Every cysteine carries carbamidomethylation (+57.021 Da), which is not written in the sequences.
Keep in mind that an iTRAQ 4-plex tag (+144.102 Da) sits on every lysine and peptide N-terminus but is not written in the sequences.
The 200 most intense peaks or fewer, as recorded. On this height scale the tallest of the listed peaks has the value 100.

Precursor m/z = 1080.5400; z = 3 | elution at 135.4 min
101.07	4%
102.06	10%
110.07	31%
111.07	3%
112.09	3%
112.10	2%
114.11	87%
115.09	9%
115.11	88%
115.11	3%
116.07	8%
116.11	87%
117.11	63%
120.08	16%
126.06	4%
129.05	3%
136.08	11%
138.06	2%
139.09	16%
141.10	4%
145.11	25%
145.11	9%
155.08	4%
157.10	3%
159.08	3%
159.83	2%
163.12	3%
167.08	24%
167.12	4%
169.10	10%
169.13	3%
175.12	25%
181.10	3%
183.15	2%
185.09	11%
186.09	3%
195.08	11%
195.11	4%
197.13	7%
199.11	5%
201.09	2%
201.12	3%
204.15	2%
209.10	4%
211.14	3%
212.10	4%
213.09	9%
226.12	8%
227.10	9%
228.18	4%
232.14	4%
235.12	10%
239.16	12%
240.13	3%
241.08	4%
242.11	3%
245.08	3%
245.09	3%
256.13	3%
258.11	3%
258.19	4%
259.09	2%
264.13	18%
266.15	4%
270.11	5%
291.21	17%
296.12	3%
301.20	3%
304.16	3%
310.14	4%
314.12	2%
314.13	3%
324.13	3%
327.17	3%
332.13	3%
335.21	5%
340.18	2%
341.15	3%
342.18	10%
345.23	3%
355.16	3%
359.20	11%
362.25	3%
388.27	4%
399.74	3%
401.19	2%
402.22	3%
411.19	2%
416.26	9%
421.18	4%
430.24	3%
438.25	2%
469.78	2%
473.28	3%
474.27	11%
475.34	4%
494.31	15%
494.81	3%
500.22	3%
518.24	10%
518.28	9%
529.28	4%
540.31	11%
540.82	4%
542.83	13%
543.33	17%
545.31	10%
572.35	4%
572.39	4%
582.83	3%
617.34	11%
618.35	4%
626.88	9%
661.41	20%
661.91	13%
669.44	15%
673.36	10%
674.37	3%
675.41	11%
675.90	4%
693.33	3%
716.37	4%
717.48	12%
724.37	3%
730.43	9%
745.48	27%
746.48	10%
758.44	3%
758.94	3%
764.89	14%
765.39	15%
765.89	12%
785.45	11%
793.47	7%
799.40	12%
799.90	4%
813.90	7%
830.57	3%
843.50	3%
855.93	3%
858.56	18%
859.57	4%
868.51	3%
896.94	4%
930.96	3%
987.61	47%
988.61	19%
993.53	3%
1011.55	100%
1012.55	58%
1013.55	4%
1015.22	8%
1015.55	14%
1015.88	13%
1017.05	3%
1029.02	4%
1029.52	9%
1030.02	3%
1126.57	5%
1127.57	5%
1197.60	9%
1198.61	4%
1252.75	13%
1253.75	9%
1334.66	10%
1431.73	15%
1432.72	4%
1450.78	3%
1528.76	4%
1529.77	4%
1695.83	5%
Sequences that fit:
1. SLAGKLEPVS[Phospho]PPS[Phospho]PPHADPELELAPSR (prob. 99%)
PTMs: phosphorylation on S10 and phosphorylation on S13; Molecular formula: C132[13C]6H225N35[15N]2O48P2; Matched intensity: 68%; Protein match: Nuclear receptor corepressor 2 (Ncor2, Q9WU42); Protein's organism: Mus musculus; Precursor neutral mass: 3238.598 Da
Assignments: 175.12: y1; 359.20: y3; 430.24: y4; 543.33: y5; 785.45: y7; 1011.55: y9; 1126.57: y10; 1197.60: y11; 1334.66: y12; 1431.73: y13; 716.37: y13++; 1528.76: y14; 764.89: y14++; 232.14: b1; 345.23: b2; 416.26: b3; 473.28: b4; 745.48: b5; 858.56: b6; 987.61: b7; 494.31: b7++; 542.83: b8++; 342.18: y3-NH3; 993.53: y9-H2O; 799.40: y15-H3PO4++; 1252.75: b10-H3PO4; 626.88: b10-H3PO4++; 675.41: b11-H3PO4++; 204.15: a1; 388.27: a3; 717.48: a5; 830.57: a6; 141.10: int. AP-CO; 157.10: int. PS-CO; 167.08: int. PS-H2O; 167.12: int. PP-CO; 169.10: int. AP; 169.13: int. PV-CO; 185.09: int. PS; 195.11: int. PP; 197.13: int. PV; 199.11: int. EP-CO; 209.10: int. HA; 213.09: int. DP; 227.10: int. EP; 235.12: int. PH; 256.13: int. APS; 324.13: int. HAD; 340.18: int. LEP; 421.18: int. PHAD; 518.24: int. PPHAD; 572.35: int. GKLE; 102.06: E immonium; 110.07: H immonium; 112.09: R-NH3 immonium; 145.11: intact tag; 114.11: reporter ion; 115.11: reporter ion; 115.11: reporter ion; 116.11: reporter ion; 117.11: reporter ion; 111.07: H immonium iso1; 494.81: b7++ iso1; 675.90: b11-H3PO4++ iso1; 746.48: b5 iso1; 765.39: y14++ iso1; 765.89: y14++ iso2; 799.90: y15-H3PO4++ iso1; 859.57: b6 iso1; 988.61: b7 iso1; 1012.55: y9 iso1; 1013.55: y9 iso2; 1127.57: y10 iso1; 1198.61: y11 iso1; 1253.75: b10-H3PO4 iso1; 1432.72: y13 iso1; 1529.77: y14 iso1

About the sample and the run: The sample analysed here came from Mus musculus. Experimental condition: material: primary astrocytes; extract: singly phosphorylated peptides; fraction: 2. Protease for the digest: trypsin. These spectra were measured on Q Exactive.